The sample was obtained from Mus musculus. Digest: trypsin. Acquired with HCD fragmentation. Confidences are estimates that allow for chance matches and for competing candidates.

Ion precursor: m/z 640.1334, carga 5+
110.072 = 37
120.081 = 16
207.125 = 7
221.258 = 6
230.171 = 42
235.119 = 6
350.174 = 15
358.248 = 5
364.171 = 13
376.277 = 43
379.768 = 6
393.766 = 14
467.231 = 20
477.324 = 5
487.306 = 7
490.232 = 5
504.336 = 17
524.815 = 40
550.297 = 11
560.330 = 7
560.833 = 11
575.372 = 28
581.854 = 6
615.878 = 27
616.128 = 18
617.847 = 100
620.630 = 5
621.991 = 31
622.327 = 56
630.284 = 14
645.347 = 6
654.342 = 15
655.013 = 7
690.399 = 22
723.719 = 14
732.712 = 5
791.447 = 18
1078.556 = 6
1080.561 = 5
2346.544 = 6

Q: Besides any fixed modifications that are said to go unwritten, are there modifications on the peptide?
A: Yes, as follows: a TMT 6/10/11-plex tag on the N-terminus, a TMT 6/10/11-plex tag on K1, carbamidomethylation on C9, phosphorylation on S12 and a TMT 6/10/11-plex tag on K21.

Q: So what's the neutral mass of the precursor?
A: Result 3195.631 Da; calc: (m/z − 1.00728) × 5.

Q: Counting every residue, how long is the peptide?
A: The peptide is 21 residues long.

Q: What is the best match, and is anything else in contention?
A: [TMT6plex]-K[TMT6plex]QAFDADPC[Carbamidomethyl]RFS[Phospho]PPHLTDAQK[TMT6plex]
Match confidence: almost certain

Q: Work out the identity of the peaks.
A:
376.277 y1
504.336 y2
575.372 y3
690.399 y4
791.447 y5
358.248 b2++
393.766 b3++
524.815 b5++
560.330 b6++
617.847 b7++
487.306 y2-NH3
207.125 int. PH-CO
235.119 int. PH
110.072 imm(H)
120.081 imm(F)
230.171 tag ion

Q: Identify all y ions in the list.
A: y1, y2, y3, y4 and y5.

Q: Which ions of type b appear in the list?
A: b2, b3, b5, b6 and b7.

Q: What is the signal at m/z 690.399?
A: Ion: y4. m/z: 690.399. Corresponds to the last 4 residues (DAQK), charge 1+.

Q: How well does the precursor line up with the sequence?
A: Calculated m/z: 640.1302; error: +5.0 ppm.